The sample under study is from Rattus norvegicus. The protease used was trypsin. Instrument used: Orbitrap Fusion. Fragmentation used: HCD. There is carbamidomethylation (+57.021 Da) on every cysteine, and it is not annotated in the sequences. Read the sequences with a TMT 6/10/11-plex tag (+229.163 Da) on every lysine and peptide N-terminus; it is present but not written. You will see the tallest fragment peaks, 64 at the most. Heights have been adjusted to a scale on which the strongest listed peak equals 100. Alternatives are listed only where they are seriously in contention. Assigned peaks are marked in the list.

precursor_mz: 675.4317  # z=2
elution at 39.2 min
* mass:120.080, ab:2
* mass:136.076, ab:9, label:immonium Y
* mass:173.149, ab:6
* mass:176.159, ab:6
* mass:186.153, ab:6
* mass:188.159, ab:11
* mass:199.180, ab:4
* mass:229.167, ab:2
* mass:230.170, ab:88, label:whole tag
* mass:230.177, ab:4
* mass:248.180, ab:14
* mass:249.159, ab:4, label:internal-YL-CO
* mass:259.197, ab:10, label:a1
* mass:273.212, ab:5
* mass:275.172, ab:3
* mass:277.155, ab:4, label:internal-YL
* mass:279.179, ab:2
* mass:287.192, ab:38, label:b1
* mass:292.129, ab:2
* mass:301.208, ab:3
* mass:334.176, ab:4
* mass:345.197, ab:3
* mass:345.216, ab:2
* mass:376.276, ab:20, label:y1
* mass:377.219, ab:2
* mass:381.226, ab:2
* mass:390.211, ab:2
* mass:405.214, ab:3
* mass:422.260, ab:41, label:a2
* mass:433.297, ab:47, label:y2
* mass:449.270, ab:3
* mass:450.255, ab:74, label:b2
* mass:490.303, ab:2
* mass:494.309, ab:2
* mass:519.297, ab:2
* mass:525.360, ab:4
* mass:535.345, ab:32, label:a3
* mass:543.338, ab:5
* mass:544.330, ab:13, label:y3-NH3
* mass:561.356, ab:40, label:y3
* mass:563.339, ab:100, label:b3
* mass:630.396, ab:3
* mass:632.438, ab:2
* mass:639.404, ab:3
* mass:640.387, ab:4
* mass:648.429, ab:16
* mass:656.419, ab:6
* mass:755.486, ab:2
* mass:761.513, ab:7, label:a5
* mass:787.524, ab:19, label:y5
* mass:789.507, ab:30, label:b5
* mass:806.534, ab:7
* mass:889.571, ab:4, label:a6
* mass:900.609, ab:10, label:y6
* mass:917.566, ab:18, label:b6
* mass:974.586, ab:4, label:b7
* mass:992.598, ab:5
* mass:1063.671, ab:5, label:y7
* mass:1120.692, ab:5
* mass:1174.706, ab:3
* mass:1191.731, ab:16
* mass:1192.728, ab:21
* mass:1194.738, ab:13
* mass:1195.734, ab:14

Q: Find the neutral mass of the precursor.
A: 1348.849 Da, the result of (m/z minus 1.00728) times 2.

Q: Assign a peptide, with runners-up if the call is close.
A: {"GYLLLQGK": "99%"}

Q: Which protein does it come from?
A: 25-hydroxycholesterol 7-alpha-hydroxylase (Cyp7b1, Q63688), residues 46 to 53.